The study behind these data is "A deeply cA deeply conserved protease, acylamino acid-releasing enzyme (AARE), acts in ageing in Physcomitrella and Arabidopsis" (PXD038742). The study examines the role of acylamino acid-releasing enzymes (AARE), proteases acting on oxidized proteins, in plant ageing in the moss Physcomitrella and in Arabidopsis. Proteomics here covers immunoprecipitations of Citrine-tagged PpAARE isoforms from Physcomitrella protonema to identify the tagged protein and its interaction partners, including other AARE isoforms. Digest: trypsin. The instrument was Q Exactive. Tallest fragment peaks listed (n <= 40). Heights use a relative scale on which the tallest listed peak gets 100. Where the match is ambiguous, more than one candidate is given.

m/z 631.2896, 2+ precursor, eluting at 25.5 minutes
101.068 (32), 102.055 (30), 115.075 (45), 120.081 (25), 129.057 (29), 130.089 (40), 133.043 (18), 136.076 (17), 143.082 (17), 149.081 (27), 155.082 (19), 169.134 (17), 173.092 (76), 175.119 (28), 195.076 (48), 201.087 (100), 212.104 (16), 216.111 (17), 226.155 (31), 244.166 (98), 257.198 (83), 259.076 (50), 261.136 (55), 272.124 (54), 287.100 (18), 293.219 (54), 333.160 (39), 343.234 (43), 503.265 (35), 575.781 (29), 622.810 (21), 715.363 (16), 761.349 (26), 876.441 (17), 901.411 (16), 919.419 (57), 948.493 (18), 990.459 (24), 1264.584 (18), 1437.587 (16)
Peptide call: AEAAGTEEC[Carbamidomethyl]PVK
Match confidence: 98%
Molecular formula: C51H84N14O21S | Monoisotopic mass: 1260.5656 Da | Error: -0.8 ppm | Explained intensity: 34% | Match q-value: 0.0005 | Observed mass: 1260.565 Da
Assigned peaks: 102.055 is E immonium | 133.043 is C(cam) immonium | 173.092 is a2 | 201.087 is b2 | 272.124 is b3 | 343.234 is y3 | 503.265 is y4 | 761.349 is y6 | 901.411 is y8-18 | 919.419 is y8 | 990.459 is y9